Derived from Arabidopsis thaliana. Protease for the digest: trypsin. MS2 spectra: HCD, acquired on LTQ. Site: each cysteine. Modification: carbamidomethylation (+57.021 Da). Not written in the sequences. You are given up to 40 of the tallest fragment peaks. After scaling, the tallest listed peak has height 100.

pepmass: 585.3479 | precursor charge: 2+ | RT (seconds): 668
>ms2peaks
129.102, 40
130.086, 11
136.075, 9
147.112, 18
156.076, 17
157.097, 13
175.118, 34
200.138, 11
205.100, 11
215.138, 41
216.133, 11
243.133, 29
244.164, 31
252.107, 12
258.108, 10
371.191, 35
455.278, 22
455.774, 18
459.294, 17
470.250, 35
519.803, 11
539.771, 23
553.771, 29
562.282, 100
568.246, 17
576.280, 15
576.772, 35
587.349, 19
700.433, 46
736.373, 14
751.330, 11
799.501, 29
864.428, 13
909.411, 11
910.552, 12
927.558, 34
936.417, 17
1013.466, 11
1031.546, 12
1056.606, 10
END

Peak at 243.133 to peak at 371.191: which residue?
A difference of 128.058 is observed; it matches glutamine (Q), residue mass 128.059.

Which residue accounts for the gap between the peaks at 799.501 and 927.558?
The residue mass of glutamine (Q) is 128.059, which matches the gap of 128.057.

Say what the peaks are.
147.112 y1 +K; 244.164 y2 +P; 459.294 y4 +SK; 587.349 y5 +Q; 700.433 y6 +I; 799.501 y7 +V; 927.558 y8 +Q; 1056.606 y9 +E; 243.133 b2 +IE; 371.191 b3 +Q; 129.102 y1-H2O; 130.086 y1-NH3; 455.278 y8-H2O²⁺; 455.774 y8-NH3²⁺; 519.803 y9-H2O²⁺; 215.138 a2; 216.133 int. SK; 258.108 int. EQ

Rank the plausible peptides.
  IEQVIQSKPK: 0.99

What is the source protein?
Probable voltage-gated potassium channel subunit beta (KAB1, O23016), residues 313 to 322 (not unique: other genes encoding it, 1).

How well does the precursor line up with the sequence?
The calculated m/z comes out at 585.3481, for an error of -0.3 ppm.

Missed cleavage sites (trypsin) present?
No site was missed.

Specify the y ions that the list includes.
y1, y2, y4, y5, y6, y7, y8 and y9.